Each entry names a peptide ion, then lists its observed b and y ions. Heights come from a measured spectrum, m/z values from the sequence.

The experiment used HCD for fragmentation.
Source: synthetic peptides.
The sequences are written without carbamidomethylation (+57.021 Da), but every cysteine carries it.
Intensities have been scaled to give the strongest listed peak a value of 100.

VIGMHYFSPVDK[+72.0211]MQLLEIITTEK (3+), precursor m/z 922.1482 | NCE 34
(147.113;31) [y1]
(213.160;10) [b2]
(270.181;8) [b3]
(276.155;16) [y2]
(377.203;44) [y3]
(478.251;100) [y4]
(538.281;40) [b5]
(591.335;57) [y5]
(701.344;29) [b6]
(704.419;39) [y6]
(723.858;25) [b12++]
(833.461;63) [y7]
(848.412;60) [b7]
(935.444;74) [b8]
(946.546;91) [y8]
(1032.497;9) [b9]
(1059.630;63) [y9]
(1131.566;33) [b10]
(1187.688;39) [y10]
(1246.593;64) [b11]
(1318.729;14) [y11]
(1446.709;34) [b12]
(1577.749;19) [b13]
(1705.808;10) [b14]

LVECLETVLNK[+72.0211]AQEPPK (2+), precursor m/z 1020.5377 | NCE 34
(147.113;18) [y1]
(213.160;19) [b2]
(244.166;28) [y2]
(341.218;100) [y3]
(342.202;11) [b3]
(669.357;11) [y6]
(785.911;6) [b13++]
(869.473;8) [y7]
(983.516;13) [y8]
(1096.600;20) [y9]
(1195.668;13) [y10]
(1296.716;12) [y11]
(1425.758;18) [y12]
(1538.842;6) [y13]

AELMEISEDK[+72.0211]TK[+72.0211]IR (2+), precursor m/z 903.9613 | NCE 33
(175.119;15) [y1]
(201.087;36) [b2]
(288.203;6) [y2]
(314.171;38) [b3]
(445.212;8) [b4]
(488.319;9) [y3]
(574.254;10) [b5]
(589.367;12) [y4]
(687.338;1) [b6]
(789.483;20) [y5]
(904.510;20) [y6]
(1033.552;22) [y7]
(1120.584;100) [y8]
(1233.668;45) [y9]
(1362.711;34) [y10]
(1493.752;15) [y11]
(1606.836;3) [y12]

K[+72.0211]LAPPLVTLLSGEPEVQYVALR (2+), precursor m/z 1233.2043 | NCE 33
(175.119;83) [y1]
(314.207;38) [b2]
(359.240;35) [y3]
(1041.086;71) [y19++]
(1074.594;95) [y9]
(1260.658;51) [y11]
(1347.690;100) [y12]
(1460.774;46) [y13]
(1573.858;77) [y14]
(1674.906;63) [y15]

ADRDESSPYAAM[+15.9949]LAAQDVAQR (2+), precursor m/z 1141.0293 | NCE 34
(175.119;41) [y1]
(303.178;7) [y2]
(343.172;7) [b3]
(374.215;12) [y3]
(458.199;23) [b4]
(473.283;100) [y4]
(582.252;5) [b11++]
(587.242;20) [b5]
(588.310;6) [y5]
(674.274;7) [b6]
(761.306;17) [b7]
(787.406;10) [y7]
(858.443;15) [y8]
(971.527;16) [y9]
(1021.422;7) [b9]
(1047.997;16) [y19++]
(1092.459;7) [b10]
(1163.496;10) [b11]

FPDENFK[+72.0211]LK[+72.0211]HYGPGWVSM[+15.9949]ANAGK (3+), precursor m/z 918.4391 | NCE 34
(147.113;76) [y1]
(204.134;48) [y2]
(245.128;19) [b2]
(275.171;44) [y3]
(360.155;23) [b3]
(389.214;31) [y4]
(603.241;29) [b5]
(694.319;47) [y7]
(793.387;15) [y8]
(859.415;32) [b13++]
(1063.510;42) [b8]
(1133.541;100) [y11]
(1190.562;42) [y12]

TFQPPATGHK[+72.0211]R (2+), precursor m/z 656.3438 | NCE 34
(175.119;8) [y1]
(249.123;16) [b2]
(335.685;1) [y5++]
(371.204;1) [y6++]
(375.235;3) [y2]
(377.182;6) [b3]
(419.730;28) [y7++]
(468.257;66) [y8++]
(512.294;2) [y3]
(569.315;9) [y4]
(670.363;10) [y5]
(741.400;10) [y6]
(838.453;46) [y7]
(935.506;100) [y8]
(1063.564;7) [y9]

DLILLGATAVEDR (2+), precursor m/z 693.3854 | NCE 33
(175.119;40) [y1]
(229.118;6) [b2]
(290.146;15) [y2]
(342.202;19) [b3]
(419.188;12) [y3]
(455.286;2) [b4]
(518.257;10) [y4]
(589.294;4) [y5]
(761.379;100) [y7]

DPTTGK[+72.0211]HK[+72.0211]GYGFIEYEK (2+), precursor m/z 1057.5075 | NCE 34
(147.113;79) [y1]
(213.087;24) [b2]
(276.155;47) [y2]
(314.135;46) [b3]
(415.182;9) [b4]
(439.219;100) [y3]
(472.204;12) [b5]
(568.261;59) [y4]
(643.804;11) [b11++]
(672.320;36) [b6]
(681.345;30) [y5]
(717.338;10) [b12++]
(721.851;12) [y11++]
(809.379;37) [b7]
(828.414;16) [y6]
(885.435;42) [y7]
(900.944;9) [y14++]
(999.994;43) [y16++]
(1009.495;33) [b8]
(1048.499;43) [y8]
(1105.520;71) [y9]
(1229.580;15) [b10]
(1286.601;17) [b11]
(1305.636;38) [y10]
(1433.670;27) [b12]
(1442.695;48) [y11]
(1546.754;16) [b13]
(1675.796;14) [b14]
(1699.833;12) [y13]

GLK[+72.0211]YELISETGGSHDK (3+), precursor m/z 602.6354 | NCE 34
(147.113;10) [y1]
(171.113;11) [b2]
(200.103;49) [y3++]
(243.619;1) [y4++]
(262.140;7) [y2]
(272.130;1) [y5++]
(300.640;3) [y6++]
(332.171;2) [b5++]
(351.164;7) [y7++]
(371.229;42) [b3]
(399.199;18) [y3]
(459.202;8) [y9++]
(486.231;15) [y4]
(488.771;2) [b8++]
(515.744;2) [y10++]
(534.292;4) [b4]
(543.252;11) [y5]
(572.286;2) [y11++]
(600.274;47) [y6]
(663.335;17) [b5]
(701.321;57) [y7]
(718.339;2) [y13++]
(776.419;20) [b6]
(818.397;2) [y14++]
(830.364;23) [y8]
(889.503;2) [b7]
(917.396;100) [y9]
(1030.480;24) [y10]
(1143.564;17) [y11]
(1272.607;9) [y12]
(1435.670;2) [y13]

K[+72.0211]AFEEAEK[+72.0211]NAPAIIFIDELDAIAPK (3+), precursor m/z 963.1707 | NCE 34
(147.113;86) [y1]
(244.166;100) [y2]
(272.160;40) [b2]
(315.203;47) [y3]
(419.229;35) [b3]
(428.287;18) [y4]
(499.324;18) [y5]
(631.799;48) [b10++]
(677.314;16) [b5]
(856.477;16) [y8]
(877.394;44) [b7]
(971.504;56) [y9]
(1084.589;37) [y10]
(1231.657;35) [y11]
(1262.590;49) [b10]

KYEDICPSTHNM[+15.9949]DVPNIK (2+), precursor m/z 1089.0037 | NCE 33
(147.113;8) [y1]
(260.197;11) [y2]
(374.240;8) [y3]
(421.208;16) [b3]
(471.293;100) [y4]
(536.235;20) [b4]
(570.361;19) [y5]
(649.319;9) [b5]
(1368.658;20) [y12]

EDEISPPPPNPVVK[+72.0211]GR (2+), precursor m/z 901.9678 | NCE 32
(175.119;20) [y1]
(232.140;4) [y2]
(245.077;13) [b2]
(374.119;14) [b3]
(432.257;3) [y3]
(469.775;7) [y8++]
(487.203;1) [b4]
(518.301;65) [y9++]
(531.325;1) [y4]
(566.827;53) [y10++]
(574.235;10) [b5]
(615.354;100) [y11++]
(727.446;14) [y6]
(768.341;1) [b7]
(837.446;2) [y15++]
(841.489;22) [y7]
(938.542;13) [y8]
(1035.595;16) [y9]
(1076.490;1) [b10]
(1132.647;31) [y10]
(1229.700;58) [y11]
(1316.732;21) [y12]
(1429.816;3) [y13]

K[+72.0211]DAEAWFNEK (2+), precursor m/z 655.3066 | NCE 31
(147.113;45) [y1]
(276.155;29) [y2]
(316.150;100) [b2]
(387.187;88) [b3]
(390.198;55) [y3]
(516.230;11) [b4]
(537.267;46) [y4]
(587.267;15) [b5]
(723.346;38) [y5]
(773.346;6) [b6]
(794.383;52) [y6]
(920.415;6) [b7]
(923.426;23) [y7]
(994.463;58) [y8]
(1034.458;1) [b8]
(1109.490;36) [y9]
(1163.500;4) [b9]